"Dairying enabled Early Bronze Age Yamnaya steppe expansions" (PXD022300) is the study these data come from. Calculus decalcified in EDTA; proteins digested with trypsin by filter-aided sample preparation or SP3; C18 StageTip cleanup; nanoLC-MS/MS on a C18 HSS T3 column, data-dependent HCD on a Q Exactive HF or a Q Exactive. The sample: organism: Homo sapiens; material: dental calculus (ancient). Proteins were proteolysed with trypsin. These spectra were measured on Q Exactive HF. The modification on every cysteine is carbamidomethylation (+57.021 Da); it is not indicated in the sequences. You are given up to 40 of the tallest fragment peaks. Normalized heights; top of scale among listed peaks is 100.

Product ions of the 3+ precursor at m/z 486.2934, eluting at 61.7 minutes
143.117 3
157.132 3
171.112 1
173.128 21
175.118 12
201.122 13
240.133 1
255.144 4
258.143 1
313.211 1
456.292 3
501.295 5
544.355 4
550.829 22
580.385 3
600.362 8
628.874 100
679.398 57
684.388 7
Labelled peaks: 175.118 -> y1+ +R | 456.292 -> y4+ +LAP | 550.829 -> y9++ | 600.362 -> y10++ +V | 628.874 -> y11++ +G | 679.398 -> y12++ +T | 201.122 -> b2+ +VT | 258.143 -> b3+ +G | 501.295 -> b9++ | 255.144 -> y2-NH3+ | 240.133 -> b3-H2O+ | 173.128 -> a2+
Potential peptides:
* VTGVVLFRQ(deam)LAPR, high, 95%
Mods: deamidation on Q9
Theoretical neutral mass: 1455.8562 Da
Precursor mass error: +1.5 ppm
Matched intensity: 92%
Bond coverage: 6 of 12
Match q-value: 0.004
Observed mass: 1455.858 Da
Stretches of unproven order: V5-Q9, L10-P12